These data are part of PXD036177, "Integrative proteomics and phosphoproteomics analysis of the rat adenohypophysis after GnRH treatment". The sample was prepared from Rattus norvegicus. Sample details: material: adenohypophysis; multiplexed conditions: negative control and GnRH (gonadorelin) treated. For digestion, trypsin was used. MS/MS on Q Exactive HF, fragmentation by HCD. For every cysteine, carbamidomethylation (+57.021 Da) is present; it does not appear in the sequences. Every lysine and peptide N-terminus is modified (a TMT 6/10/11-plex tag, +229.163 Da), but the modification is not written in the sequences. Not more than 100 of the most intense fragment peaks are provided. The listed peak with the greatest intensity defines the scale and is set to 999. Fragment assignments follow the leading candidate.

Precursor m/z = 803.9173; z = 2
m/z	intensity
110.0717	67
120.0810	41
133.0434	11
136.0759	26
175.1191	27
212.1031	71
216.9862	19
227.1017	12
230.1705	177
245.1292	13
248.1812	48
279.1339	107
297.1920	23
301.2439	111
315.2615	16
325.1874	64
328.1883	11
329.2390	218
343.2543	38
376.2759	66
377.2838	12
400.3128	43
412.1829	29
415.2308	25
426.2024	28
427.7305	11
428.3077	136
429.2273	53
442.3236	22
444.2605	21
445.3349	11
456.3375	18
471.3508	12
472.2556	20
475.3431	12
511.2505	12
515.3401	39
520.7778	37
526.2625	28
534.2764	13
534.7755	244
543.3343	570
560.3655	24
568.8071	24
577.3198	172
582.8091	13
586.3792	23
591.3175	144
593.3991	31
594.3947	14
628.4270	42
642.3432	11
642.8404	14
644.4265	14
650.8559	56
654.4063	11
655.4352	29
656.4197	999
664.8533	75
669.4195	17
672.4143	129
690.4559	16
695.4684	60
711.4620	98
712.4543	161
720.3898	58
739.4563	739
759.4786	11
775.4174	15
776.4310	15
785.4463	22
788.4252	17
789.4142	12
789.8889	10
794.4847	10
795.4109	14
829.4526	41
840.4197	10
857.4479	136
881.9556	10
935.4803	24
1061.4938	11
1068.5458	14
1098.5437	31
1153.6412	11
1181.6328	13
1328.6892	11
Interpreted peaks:
ion	m/z
y2	279.1339
y3	426.2024
b4	720.3898
b5	857.4479
b5^2+	429.2273
b7	1068.5458
b7^2+	534.7755
b8	1181.6328
b8^2+	591.3175
b9	1328.6892
b9^2+	664.8533
b5-NH3	840.4197
b7-NH3^2+	526.2625
b8-NH3^2+	582.8091
a5	829.4526
imm H	110.0717
imm F	120.0810
imm Y	136.0759
intact tag	230.1705
Proposed sequence: FQTNHPNIFPY
Assignment confidence: 0.95
Elemental formula: C74[13C]4H108N17[15N]O19
Monoisotopic mass: 1605.8143 Da
Share of listed intensity explained: 22%
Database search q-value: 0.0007
Protein: 4'-phosphopantetheine phosphatase (Pank4, Q923S8)
Residues: 179-189
Observed mass: 1605.820 Da
Order not shown by the fragments: F1-N4, P6-N7, P10-Y11